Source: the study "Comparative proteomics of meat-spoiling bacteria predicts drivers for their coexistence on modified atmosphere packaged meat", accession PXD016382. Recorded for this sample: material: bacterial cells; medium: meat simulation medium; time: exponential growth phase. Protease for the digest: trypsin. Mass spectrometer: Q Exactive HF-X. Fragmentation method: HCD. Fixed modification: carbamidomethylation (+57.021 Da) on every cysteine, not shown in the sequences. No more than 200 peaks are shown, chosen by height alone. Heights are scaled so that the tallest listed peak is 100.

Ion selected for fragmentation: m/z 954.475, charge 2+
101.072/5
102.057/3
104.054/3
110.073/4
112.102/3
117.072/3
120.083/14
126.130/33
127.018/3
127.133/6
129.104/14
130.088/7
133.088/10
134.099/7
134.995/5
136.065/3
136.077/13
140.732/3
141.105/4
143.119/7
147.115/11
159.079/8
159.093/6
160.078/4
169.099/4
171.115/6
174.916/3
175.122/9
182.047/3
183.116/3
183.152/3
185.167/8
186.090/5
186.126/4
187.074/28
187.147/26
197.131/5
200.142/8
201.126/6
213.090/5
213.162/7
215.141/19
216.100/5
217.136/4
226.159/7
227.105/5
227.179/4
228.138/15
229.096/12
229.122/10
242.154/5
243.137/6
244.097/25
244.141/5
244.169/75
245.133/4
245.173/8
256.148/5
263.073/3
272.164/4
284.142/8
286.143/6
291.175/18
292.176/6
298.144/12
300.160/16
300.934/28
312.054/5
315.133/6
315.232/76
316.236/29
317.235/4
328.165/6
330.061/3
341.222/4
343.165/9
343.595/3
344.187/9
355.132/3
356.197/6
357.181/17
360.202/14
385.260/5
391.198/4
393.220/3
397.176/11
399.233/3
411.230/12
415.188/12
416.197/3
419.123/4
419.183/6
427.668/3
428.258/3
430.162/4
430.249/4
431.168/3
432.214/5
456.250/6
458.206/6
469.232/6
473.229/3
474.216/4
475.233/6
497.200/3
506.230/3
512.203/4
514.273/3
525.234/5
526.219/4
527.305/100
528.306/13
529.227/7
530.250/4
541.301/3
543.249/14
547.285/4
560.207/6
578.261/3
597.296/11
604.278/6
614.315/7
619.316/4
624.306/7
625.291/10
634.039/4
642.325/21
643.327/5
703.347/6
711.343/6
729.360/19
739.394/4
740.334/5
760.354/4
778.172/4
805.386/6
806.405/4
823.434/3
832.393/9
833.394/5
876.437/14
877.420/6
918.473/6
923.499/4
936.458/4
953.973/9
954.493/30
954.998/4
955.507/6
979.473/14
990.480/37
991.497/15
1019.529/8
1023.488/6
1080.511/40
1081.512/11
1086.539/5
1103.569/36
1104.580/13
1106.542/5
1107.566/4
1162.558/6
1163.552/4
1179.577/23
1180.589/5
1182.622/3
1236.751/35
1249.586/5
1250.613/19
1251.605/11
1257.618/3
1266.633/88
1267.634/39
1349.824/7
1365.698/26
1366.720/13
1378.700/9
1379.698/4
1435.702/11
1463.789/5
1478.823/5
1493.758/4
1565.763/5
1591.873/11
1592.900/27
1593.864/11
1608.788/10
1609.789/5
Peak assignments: y1 147.115, y2 244.169, y3 430.249, y4 527.305, y6 729.360, y7 876.437, y8 990.480, y9 1103.569, y10 1266.633, y11 1365.698, y12 1493.758, y13 1608.788, b2 187.074, b3 300.160, b4 415.188, b5 543.249, b7 805.386, b8 918.473, b10 1179.577, y1-H2O 129.104, y1-NH3 130.088, y2-H2O 226.159, y9-NH3 1086.539, b4-H2O 397.176, b5-H2O 525.234, b5-NH3 526.219, b6-H2O 624.306, b6-NH3 625.291, b10-NH3 1162.558, b11-NH3 1249.586, a2 159.079, a3 272.164, internal-QV-CO 200.142, internal-ID-CO 201.126, internal-DP 213.090, internal-EI-CO 215.141, internal-DQ-CO 216.100, internal-QV 228.138, internal-ID 229.122, internal-EI 243.137, internal-DQ 244.097, internal-PW-CO 256.148, internal-PW 284.142, internal-DQV 343.165, internal-IDQ 357.181, internal-IDQV 456.250, internal-DQVY 506.230, immonium Q 101.072, immonium E 102.057, immonium F 120.083, immonium Y 136.077, immonium W 159.093, y2 iso1 245.173, y4 iso1 528.306, y9 iso1 1104.580, b10-NH3 iso1 1163.552, b10 iso1 1180.589, y10 iso1 1267.634, y13 iso1 1609.789
Candidate sequences:
1) GEIDQVYLNFSDPWPK (secure)
Chemical formula: C89H126N20O27 | Matched intensity: 47% | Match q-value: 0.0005 | Precursor neutral mass: 1906.935 Da | Order taken from the database: G1-E2, S11-D12